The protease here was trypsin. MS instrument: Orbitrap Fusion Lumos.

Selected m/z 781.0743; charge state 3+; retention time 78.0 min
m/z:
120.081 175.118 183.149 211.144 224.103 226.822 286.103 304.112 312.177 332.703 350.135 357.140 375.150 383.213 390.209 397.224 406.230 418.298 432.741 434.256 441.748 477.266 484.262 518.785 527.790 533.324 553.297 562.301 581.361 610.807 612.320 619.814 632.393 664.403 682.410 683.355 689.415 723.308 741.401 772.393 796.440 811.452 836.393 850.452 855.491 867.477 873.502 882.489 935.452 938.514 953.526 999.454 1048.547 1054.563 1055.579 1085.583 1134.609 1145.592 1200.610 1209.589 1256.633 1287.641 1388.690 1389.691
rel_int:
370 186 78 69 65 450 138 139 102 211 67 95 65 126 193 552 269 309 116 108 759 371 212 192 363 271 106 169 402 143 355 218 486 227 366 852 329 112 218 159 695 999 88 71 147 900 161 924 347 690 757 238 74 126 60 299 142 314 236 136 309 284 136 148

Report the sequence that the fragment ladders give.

The 3+ precursor ion, m/z 781.0743, has neutral mass 2340.201 Da.

y series from the C-terminal end, starting value H2O + H+ (19.018):
y1 175.118: +156.100 = R
y2 312.177: +137.059 = H
y3 383.213: +71.036 = A
y4 484.262: +101.049 = T
y5 612.320: +128.058 = Q
y6 683.355: +71.035 = A
y7 796.440: +113.085 = L/I
y8 867.477: +71.037 = A
y9 938.514: +71.037 = A
y10 1085.583: +147.069 = F
y11 1200.610: +115.027 = D
y12 1287.641: +87.031 = S
y13 1388.690: +101.049 = T
Interval from the last y ion to the full peptide (MH+): 952.52 = a gap of unknown composition

b-ion series, N-terminus onward, starting at 1.007 (a proton):
b1 418.298: +417.291 = L/I with the terminal +304.21
b2 581.361: +163.063 = Y
b3 682.410: +101.049 = T
b4 811.452: +129.042 = E
b5 882.489: +71.037 = A
b6 953.526: +71.037 = A
b7 1054.563: +101.037 = T
b9 1256.633: +202.070 = a mass that would fit A + M, or D + S

The peptide comes out as (+304.21)-LYTEAATSDFAALAQTAHR, calculated mass 2340.203 Da. The ladders do not distinguish L from I.

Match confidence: 99%
Fragment ions: 811.452 b4, 882.489 b5, 867.477 y8, 683.355 y6, 953.526 b6, 796.440 y7, 938.514 y9, 581.361 b2, 120.081 F immonium, 682.410 b3, 612.320 y5, 1256.633 b9, 418.298 b1, 1085.583 y10, 1287.641 y12, 1200.610 y11, 664.403 b3-H2O, 484.262 y4, 390.209 y7-NH3++, 175.118 y1, 1389.691 y13 13C, 304.112 internal TSD, 286.103 internal TSD-H2O, 1388.690 y13, 1054.563 b7, 383.213 y3, 312.177 y2, 850.452 y8-NH3, 350.135 internal SDF, 375.150 internal ATSD
Probable co-eluting peptide: (+304.21)-EVVGPSFNPIYIM(+15.99)ADSGAR [z=3] - 533.324 b2, 632.393 b3, 689.415 b4, 723.308 y7, 836.393 y8, 873.502 b6, 999.454 y9, 1134.609 b8, 1209.589 y11